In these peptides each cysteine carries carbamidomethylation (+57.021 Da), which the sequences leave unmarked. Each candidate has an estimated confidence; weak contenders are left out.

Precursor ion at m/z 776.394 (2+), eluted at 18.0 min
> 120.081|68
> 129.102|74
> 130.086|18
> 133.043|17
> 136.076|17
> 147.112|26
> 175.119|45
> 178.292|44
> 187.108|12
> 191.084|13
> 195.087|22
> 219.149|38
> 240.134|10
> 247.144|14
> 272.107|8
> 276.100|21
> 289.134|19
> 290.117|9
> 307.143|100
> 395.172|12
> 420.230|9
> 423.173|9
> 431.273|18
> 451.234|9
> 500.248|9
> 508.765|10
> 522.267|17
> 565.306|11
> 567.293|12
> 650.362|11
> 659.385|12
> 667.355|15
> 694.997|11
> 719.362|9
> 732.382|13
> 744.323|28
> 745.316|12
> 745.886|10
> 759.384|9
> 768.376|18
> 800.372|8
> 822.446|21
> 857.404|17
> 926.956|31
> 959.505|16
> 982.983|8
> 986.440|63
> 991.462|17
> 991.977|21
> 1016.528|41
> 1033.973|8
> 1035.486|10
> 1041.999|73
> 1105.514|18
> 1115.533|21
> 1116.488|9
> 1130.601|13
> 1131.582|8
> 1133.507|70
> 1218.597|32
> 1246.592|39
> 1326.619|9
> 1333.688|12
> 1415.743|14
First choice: SMGFIGHYLDQKR
Posterior probability: 0.99
Mods: none
Share of listed intensity explained: 25%
Organism: Mus musculus
Residues the ladder does not order: S1-M2, L9-D10, Q11-K12
Peak identities: 120.081 (immonium F) | 175.119 (y1) | 1016.528 (y8) | 276.100 (b3) | 822.446 (y6) | 431.273 (y3) | 136.076 (immonium Y) | 959.505 (y7) | 667.355 (y11++) | 191.084 (a2) | 1333.688 (y11) | 659.385 (y5) | 395.172 (a4) | 565.306 (y9++) | 508.765 (y8++) | 500.248 (y8-NH3++) | 423.173 (b4)

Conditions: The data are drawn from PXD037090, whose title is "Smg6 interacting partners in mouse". The sample is from Mus musculus. Sample details: material: chromatoid body from testis; genotype: control (Smg6 floxed, Ngn3-Cre negative); extract: DDX4 immunoprecipitation (chromatoid body isolation). Protease: trypsin. The spectra come from LTQ Orbitrap Elite, and fragmentation was by HCD.